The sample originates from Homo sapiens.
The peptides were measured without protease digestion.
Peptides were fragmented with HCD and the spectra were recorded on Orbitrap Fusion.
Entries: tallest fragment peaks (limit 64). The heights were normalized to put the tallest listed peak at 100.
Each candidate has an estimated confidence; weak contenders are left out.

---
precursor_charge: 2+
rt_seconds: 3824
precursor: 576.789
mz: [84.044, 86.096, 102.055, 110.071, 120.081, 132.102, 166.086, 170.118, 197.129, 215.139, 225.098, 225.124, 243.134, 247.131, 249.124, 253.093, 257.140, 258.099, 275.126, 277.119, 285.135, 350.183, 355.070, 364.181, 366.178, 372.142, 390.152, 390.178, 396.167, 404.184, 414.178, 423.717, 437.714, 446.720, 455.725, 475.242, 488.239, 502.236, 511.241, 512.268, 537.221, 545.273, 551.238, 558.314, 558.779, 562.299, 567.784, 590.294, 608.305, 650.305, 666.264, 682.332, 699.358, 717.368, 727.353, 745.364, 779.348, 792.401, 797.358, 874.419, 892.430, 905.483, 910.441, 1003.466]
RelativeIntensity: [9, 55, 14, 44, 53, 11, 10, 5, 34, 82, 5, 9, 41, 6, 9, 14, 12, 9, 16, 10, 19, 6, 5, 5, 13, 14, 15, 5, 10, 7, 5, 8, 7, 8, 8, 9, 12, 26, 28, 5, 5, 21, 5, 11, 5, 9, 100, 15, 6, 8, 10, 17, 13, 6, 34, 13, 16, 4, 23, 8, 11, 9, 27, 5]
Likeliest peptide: ELIDHHFEL [0.99]
Mods: none
Explained intensity: 82%
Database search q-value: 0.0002
From protein: Protein PTHB1 (BBS9, Q3SYG4)
Taxon: Homo sapiens
Precursor neutral mass: 1151.563 Da
Residues whose order the peaks leave open: none
Peaks accounted for:
84.044 → E-H2O immonium
86.096 → L/I immonium
102.055 → a1+
110.071 → H immonium
120.081 → F immonium
132.102 → y1+
215.139 → a2+
225.098 → internal-DH-CO
225.124 → b2-H2O+
243.134 → b2+
247.131 → internal-HH-CO
249.124 → internal-FE-CO
253.093 → internal-DH
257.140 → internal-HF-CO
275.126 → internal-HH
277.119 → internal-FE
285.135 → internal-HF
364.181 → b6-H2O++
366.178 → internal-IDH
390.152 → internal-DHH
390.178 → y6-H2O++
396.167 → internal-HFE-H2O
414.178 → internal-HFE
437.714 → b7-H2O++
446.720 → b7++
455.725 → y7++
502.236 → b8-H2O++
511.241 → b8++
512.268 → y8++
537.221 → internal-DHHF
545.273 → y4+
551.238 → internal-HHFE
567.784 → precursor-H2O++
590.294 → b5-H2O+
608.305 → b5+
682.332 → y5+
717.368 → a6+
727.353 → b6-H2O+
745.364 → b6+
779.348 → y6-H2O+
797.358 → y6+
874.419 → b7-H2O+
892.430 → b7+
910.441 → y7+
1003.466 → b8-H2O+